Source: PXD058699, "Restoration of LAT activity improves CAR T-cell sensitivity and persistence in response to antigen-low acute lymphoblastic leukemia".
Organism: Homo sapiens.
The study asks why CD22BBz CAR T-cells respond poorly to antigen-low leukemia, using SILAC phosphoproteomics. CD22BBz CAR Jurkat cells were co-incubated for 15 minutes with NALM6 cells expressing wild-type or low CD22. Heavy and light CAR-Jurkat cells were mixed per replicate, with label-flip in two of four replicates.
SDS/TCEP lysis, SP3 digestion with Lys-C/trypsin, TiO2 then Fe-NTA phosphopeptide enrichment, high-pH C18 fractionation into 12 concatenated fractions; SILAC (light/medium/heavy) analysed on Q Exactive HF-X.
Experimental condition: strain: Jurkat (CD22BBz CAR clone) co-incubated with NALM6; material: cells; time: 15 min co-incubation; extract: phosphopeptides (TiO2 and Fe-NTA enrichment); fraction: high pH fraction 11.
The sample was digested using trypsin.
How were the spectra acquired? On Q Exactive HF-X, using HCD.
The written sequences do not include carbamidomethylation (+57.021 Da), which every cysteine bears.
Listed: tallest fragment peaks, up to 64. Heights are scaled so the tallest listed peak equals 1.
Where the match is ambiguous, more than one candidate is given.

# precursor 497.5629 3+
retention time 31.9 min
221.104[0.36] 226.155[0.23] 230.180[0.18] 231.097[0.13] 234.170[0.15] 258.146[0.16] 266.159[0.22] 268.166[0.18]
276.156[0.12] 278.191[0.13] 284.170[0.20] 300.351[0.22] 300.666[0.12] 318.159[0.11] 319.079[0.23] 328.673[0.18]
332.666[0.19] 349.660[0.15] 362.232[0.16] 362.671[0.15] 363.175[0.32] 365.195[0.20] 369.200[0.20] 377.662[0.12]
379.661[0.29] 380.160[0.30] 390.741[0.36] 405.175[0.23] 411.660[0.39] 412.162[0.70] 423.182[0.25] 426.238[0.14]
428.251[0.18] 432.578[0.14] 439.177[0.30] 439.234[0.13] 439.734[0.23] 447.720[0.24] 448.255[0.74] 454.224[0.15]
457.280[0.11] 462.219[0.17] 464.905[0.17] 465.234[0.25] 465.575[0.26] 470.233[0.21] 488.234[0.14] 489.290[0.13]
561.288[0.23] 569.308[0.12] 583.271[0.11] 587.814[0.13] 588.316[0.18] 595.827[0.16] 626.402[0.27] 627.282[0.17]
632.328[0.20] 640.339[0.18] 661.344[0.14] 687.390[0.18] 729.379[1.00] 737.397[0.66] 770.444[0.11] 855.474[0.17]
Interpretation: AM[Oxidation]HT[Phospho]PKPAVGEEK
Estimated confidence: 0.99
Chemical formula: C60H100N17O23PS | Calculated monoisotopic mass: 1489.6636 Da | Protein match: Proliferation marker protein Ki-67 (MKI67, P46013) | Species: Homo sapiens | Measured neutral mass: 1489.667 Da | Order taken from the database: A1-K6, G10-E11, E12-K13
Fragment assignments: {"276.156": "y2", "462.219": "y4", "561.288": "y5", "632.328": "y6", "729.379": "y7", "365.195": "y7++", "258.146": "y2-H2O", "587.814": "y11-H3PO4++", "439.177": "b4-H3PO4", "332.666": "b6-H3PO4++", "464.905": "prec-H3PO4+++", "268.166": "int PAV", "583.271": "int PAVGEE", "588.316": "y11-H3PO4++ 13C"}